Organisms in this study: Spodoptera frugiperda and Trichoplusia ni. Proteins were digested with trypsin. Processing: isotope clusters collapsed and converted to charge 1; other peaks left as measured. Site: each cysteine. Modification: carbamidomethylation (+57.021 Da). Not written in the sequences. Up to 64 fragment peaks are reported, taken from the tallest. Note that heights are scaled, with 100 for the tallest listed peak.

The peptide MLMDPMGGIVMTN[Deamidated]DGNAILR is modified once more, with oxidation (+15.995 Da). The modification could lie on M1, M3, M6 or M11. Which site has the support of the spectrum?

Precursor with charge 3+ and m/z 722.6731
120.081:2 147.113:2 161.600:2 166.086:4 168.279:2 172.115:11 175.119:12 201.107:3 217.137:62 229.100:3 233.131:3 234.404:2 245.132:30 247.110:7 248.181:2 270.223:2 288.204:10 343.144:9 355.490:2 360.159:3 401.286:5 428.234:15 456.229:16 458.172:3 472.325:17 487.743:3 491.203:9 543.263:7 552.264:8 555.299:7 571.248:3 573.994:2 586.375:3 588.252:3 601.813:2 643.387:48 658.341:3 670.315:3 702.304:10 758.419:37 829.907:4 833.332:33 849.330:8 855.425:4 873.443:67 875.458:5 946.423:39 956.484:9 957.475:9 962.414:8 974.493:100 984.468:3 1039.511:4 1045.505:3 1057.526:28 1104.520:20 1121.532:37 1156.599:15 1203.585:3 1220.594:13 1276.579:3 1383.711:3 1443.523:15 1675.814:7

The ion evidence from b8 at 833.332, b9 at 946.423 and y10 at 1121.532 matches a modified M11 and not a modification on M6. A modification at M11 accounts for b8 at 833.332, b9 at 946.423 and y10 at 1121.532, whereas one at M3 does not. b8 at 833.332, b9 at 946.423 and y10 at 1121.532 can be explained by M11 but not by M1. It is on M11, making the peptide MLMDPMGGIVM[Oxidation]TN[Deamidated]DGNAILR.

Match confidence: confident, 99%
Fragment ions: {"y9": 974.493, "y8": 873.443, "a2": 217.137, "y6": 643.387, "b9": 946.423, "y10": 1121.532, "y7": 758.419, "b8": 833.332, "b2": 245.132, "y10-CH4SO": 1057.526, "y10-NH3": 1104.520, "y4": 472.325, "int(PMGGI)": 456.229, "y11-CH4SO": 1156.599, "y11": 1220.594, "y1": 175.119, "y2": 288.204, "int(PMGG)": 343.144, "b4": 491.203, "y9-NH3": 957.475, "y9-H2O": 956.484, "y10-H2O 2+": 552.264, "int(PMGGIV)": 555.299, "y16": 1675.814, "int(VM[Oxidation])": 247.110, "y3": 401.286, "y16-NH3 2+": 829.907, "y8-H2O": 855.425, "y11-NH3": 1203.585, "y9 2+": 487.743, "int(PM)": 229.100, "int(LMD)": 360.159, "y5": 586.375, "y12-H2O 2+": 658.341, "b10": 1045.505, "int(PM-CO)": 201.107, "b5": 588.252}